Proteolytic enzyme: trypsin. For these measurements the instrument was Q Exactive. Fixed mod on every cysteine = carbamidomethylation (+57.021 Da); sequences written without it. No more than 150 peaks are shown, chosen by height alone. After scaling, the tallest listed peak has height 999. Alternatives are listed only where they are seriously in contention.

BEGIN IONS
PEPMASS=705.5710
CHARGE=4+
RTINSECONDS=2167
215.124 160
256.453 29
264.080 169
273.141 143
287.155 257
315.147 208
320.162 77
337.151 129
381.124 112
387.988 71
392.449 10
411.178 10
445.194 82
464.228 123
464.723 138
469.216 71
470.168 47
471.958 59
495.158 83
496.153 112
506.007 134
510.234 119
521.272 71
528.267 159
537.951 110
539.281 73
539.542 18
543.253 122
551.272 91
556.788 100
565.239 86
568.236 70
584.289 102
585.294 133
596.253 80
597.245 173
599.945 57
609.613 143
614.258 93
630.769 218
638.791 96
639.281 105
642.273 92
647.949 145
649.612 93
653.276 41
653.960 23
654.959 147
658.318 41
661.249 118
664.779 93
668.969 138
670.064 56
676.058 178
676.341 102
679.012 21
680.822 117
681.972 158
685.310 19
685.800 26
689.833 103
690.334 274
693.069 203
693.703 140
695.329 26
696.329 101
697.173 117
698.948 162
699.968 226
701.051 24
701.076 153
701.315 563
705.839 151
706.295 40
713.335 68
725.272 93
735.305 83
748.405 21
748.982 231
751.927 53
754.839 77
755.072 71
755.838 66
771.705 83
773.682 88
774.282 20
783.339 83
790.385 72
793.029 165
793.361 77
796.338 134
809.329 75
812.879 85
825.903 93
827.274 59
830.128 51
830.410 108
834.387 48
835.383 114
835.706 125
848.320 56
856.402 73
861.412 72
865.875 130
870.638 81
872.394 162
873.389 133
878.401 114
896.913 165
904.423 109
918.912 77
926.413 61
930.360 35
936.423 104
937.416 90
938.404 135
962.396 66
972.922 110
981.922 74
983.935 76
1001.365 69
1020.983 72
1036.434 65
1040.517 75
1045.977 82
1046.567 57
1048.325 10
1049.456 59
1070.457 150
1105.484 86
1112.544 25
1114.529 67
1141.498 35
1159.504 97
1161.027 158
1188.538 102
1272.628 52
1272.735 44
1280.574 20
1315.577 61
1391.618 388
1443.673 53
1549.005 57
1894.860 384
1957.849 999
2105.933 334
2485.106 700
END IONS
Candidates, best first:
  WQQGNVFSCSVM[Oxidation]HEALHN[Deamidated]HYTQK picked at isotope +1: 90%
Modifications: oxidation on M12 and deamidation on N18
Elemental formula: C122H176N36O38S2
Theoretical neutral mass: 2817.2388 Da
Intensity explained: 22%
Backbone bonds with an ion: 13 of 22
Precursor neutral mass: 2818.255 Da (M+1 peak)
Residues the ladder does not order: W1-Q2, F7-S8, V11-M12, H13-E14, A15-L16, H17-N18, Y20-K23
Marked peaks:
- 287.155: a2
- 315.147: b2
- 464.723: y7²⁺
- 521.272: y4-H2O
- 539.281: y4
- 556.788: y9²⁺
- 596.253: b5-H2O
- 597.245: b5-NH3
- 614.258: b5
- 676.341: y5
- 680.822: y11-H2O²⁺
- 689.833: y11²⁺
- 690.334: y11²⁺+i
- 695.329: b6-H2O
- 696.329: b6-H2O+i
- 701.076: p-NH3⁴⁺
- 713.335: b6
- 754.839: y12-NH3²⁺
- 773.682: y19³⁺
- 812.879: y13²⁺
- 835.383: y21³⁺
- 856.402: y14²⁺
- 904.423: y15-CH4SO²⁺
- 936.423: y15²⁺
- 1112.544: y9
- 1188.538: y20²⁺
- 1894.860: y16-CH4SO
- 2105.933: y17